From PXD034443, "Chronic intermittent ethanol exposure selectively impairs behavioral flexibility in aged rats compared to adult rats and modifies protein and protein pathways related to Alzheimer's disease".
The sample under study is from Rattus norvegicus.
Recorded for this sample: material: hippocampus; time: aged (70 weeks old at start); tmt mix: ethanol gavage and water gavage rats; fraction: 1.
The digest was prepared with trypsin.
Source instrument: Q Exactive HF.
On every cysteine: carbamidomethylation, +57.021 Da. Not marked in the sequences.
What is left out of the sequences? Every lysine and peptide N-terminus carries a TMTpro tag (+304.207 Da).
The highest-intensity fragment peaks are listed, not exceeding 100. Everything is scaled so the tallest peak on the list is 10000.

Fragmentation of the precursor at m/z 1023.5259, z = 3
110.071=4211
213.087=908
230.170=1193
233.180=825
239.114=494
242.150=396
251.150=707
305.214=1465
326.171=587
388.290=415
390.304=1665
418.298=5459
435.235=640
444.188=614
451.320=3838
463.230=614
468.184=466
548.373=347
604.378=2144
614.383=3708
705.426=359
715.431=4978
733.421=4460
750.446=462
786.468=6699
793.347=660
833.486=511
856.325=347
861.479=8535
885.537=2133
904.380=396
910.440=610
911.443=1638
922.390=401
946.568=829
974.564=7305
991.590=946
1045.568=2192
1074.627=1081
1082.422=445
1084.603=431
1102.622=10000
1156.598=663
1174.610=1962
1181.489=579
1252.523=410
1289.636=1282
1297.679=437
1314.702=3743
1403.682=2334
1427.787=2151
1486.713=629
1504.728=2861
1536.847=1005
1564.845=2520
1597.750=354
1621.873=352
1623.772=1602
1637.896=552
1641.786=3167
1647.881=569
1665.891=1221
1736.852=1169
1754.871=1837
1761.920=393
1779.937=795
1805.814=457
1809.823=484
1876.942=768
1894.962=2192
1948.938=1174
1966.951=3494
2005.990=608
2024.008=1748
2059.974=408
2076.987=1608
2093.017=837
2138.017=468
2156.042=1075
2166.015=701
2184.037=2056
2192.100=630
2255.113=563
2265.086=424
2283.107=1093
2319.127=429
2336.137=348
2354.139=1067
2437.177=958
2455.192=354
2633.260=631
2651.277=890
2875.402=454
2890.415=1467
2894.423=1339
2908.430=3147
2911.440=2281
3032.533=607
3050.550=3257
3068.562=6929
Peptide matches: {"IWEQIQPDLHTNDECVATYK": 0.99}
Explained intensity: 84%; Bonds covered: 18 of 19; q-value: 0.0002; Species: Rattus norvegicus
Interpreted peaks: 451.32 (y1 +K), 614.38 (y2 +Y), 715.43 (y3 +T), 786.47 (y4 +A), 885.54 (y5 +V), 1045.57 (y6 +C), 1174.61 (y7 +E), 1289.64 (y8 +D), 1403.68 (y9 +N), 1504.73 (y10 +T), 1641.79 (y11 +H), 1754.87 (y12 +L), 1966.95 (y14 +PD), 2336.14 (y17 +QIQ), 2651.28 (y19 +WE), 418.30 (b1 +I), 604.38 (b2 +W), 733.42 (b3 +E), 861.48 (b4 +Q), 974.56 (b5 +I), 1102.62 (b6 +Q), 1314.70 (b8 +PD), 1427.79 (b9 +L), 1564.85 (b10 +H), 1665.89 (b11 +T), 1779.94 (b12 +N), 1894.96 (b13 +D), 2024.01 (b14 +E), 2184.04 (b15 +C), 2283.11 (b16 +V), 2354.14 (b17 +A), 2455.19 (b18 +T), 1156.60 (y7-H2O), 1486.71 (y10-H2O), 1623.77 (y11-H2O), 1736.85 (y12-H2O), 1948.94 (y14-H2O), 2076.99 (y15-H2O), 2319.13 (y17-NH3), 2633.26 (y19-H2O), 1084.60 (b6-H2O), 1297.68 (b8-NH3), 1647.88 (b11-H2O), 1761.92 (b12-H2O), 1876.94 (b13-H2O), 2005.99 (b14-H2O), 2166.02 (b15-H2O), 2265.09 (b16-H2O), 2437.18 (b18-H2O), 390.30 (a1), 705.43 (a3), 833.49 (a4), 946.57 (a5), 1074.63 (a6), 1536.85 (a10), 1637.90 (a11), 2156.04 (a15), 2255.11 (a16), 3068.56 (precursor), 213.09 (int(PD)), 239.11 (int(HT)), 242.15 (int(QI)), 251.15 (int(LH)), 326.17 (int(PDL)), 444.19 (int(WEQ)), 463.23 (int(PDLH)), 468.18 (int(HTND)), 110.07 (imm(H)), 305.21 (intact tag)